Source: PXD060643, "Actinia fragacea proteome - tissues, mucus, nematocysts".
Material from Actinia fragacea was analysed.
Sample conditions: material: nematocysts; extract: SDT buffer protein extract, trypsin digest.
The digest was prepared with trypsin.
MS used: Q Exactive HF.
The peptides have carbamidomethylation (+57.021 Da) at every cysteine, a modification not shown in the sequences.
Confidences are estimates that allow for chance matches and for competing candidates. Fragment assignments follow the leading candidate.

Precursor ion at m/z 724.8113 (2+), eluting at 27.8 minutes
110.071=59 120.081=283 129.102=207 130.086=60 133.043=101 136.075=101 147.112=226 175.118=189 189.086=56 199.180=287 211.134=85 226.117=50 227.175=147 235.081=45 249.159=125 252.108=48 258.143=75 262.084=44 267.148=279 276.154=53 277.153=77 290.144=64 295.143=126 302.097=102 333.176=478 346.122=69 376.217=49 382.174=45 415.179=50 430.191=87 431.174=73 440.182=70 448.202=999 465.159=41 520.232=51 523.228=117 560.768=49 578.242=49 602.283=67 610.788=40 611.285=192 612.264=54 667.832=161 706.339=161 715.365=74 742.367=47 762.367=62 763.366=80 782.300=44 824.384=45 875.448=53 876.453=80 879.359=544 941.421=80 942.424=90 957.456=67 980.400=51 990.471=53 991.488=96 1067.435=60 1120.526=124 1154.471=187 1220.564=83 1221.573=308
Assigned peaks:
175.118 y1
523.228 y4
782.300 y7
879.359 y8
440.182 y8 2+
980.400 y9
1067.435 y10
1154.471 y11
295.143 b2
382.174 b3
431.174 y8-H2O 2+
267.148 a2
120.081 immonium F
133.043 immonium C(cam)
Possible peptides:
- FFSSTPSGDTSCR (prob. 99%)
PTMs: only the fixed ones
Theoretical neutral mass: 1447.6038 Da
Explained intensity: 27%
Bond coverage: 7 of 12
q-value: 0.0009
Source protein: MAM and LDL-receptor class A domain-containing protein 2-like (LOC116297172, A0A6P8I808)
Protein positions: 5368-5380
Observed mass: 1447.608 Da
Order not fixed by the main ion series: S7-D9, T10-C12